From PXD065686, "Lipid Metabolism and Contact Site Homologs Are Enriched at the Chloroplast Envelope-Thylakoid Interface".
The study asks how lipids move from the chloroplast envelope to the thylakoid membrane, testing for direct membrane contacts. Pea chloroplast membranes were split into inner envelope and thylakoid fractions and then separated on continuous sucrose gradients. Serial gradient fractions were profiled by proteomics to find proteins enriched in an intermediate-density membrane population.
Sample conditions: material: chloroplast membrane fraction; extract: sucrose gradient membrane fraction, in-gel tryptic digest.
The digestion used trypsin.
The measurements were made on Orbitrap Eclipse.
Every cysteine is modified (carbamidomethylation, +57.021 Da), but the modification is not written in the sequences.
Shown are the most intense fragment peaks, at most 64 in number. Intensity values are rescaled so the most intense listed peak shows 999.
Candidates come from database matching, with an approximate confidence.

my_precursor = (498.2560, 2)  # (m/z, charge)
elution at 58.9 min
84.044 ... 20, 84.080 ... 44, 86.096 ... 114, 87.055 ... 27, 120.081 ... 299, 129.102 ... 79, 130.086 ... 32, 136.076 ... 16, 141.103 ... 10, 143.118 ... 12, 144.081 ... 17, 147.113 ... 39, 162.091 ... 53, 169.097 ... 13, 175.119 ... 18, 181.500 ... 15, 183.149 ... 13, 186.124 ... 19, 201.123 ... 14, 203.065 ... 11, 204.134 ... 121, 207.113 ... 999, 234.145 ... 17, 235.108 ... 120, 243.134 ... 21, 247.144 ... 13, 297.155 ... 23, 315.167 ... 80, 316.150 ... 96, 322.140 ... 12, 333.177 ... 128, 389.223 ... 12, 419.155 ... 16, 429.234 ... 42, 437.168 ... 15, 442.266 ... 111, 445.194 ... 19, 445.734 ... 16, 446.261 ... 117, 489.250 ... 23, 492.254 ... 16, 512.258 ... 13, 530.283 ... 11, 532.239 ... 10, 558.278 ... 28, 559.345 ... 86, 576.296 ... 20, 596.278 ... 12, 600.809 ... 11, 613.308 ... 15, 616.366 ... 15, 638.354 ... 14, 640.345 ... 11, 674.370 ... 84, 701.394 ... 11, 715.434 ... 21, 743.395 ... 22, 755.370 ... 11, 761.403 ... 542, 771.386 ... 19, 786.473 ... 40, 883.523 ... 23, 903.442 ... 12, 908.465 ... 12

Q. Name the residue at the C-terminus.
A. Lysine [K].

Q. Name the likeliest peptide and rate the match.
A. SFSDIIEGK
Est. probability: 99%

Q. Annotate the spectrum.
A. 147.11 is y1 | 204.13 is y2 | 333.18 is y3 | 446.26 is y4 | 559.35 is y5 | 674.37 is y6 | 761.40 is y7 | 908.47 is y8 | 235.11 is b2 | 322.14 is b3 | 437.17 is b4 | 129.10 is y1-18 | 130.09 is y1-17 | 186.12 is y2-18 | 315.17 is y3-18 | 316.15 is y3-17 | 429.23 is y4-17 | 743.40 is y7-18 | 445.73 is y8-18(2+) | 419.16 is b4-18 | 532.24 is b5-18 | 207.11 is a2 | 489.25 is p-18(2+) | 203.07 is int(SD) | 243.13 is int(IE) | 84.04 is Imm-E-18 | 84.08 is Imm-K-17 | 86.10 is Imm-L/I | 120.08 is Imm-F
Looks chimeric with: IPAVQELVK (2+), giving 616.37 is y5 | 638.35 is b6 | 715.43 is y6 | 786.47 is y7 | 883.52 is y8